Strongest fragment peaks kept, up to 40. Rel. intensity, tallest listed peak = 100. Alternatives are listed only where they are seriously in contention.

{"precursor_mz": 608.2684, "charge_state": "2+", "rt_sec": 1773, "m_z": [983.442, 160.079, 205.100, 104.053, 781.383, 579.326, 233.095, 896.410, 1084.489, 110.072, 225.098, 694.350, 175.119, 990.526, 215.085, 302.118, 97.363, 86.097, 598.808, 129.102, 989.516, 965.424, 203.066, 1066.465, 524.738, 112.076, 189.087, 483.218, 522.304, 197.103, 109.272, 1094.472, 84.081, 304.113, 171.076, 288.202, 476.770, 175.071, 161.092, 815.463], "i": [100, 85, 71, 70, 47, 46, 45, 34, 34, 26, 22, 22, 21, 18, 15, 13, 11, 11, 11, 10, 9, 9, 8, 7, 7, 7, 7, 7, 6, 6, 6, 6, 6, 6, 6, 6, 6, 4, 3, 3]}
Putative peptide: MTSDSDGSFIR (prob. 99%)
Modifications: none | Chemical formula: C49H78N14O20S | Calculated mass: 1214.5238 Da | Mass error: -1.2 ppm | Share of listed intensity explained: 71% | Cleavages seen: 9 of 10 | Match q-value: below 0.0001 | Taxon: Paracoccus denitrificans | Precursor neutral mass: 1214.522 Da
Fragment assignments:
175.119  y1
288.202  y2
522.304  y4
579.326  y5
694.350  y6
781.383  y7
896.410  y8
983.442  y9
1084.489  y10
233.095  b2
965.424  y9-H2O
483.218  y9-H2O++
215.085  b2-H2O
302.118  b3-H2O
205.100  a2
161.092  internal-TS-CO
171.076  internal-TS-H2O
175.071  internal-SD-CO
189.087  internal-TS
203.066  internal-SD
304.113  internal-TSD
86.097  imm L/I
104.053  imm M

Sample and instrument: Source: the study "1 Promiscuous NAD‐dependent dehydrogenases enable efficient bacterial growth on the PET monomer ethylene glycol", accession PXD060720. organism=Paracoccus denitrificans SD1. Conditions of this sample: material: cells. Digestion enzyme: trypsin. Which instrument and fragmentation? Orbitrap Exploris 480 and HCD.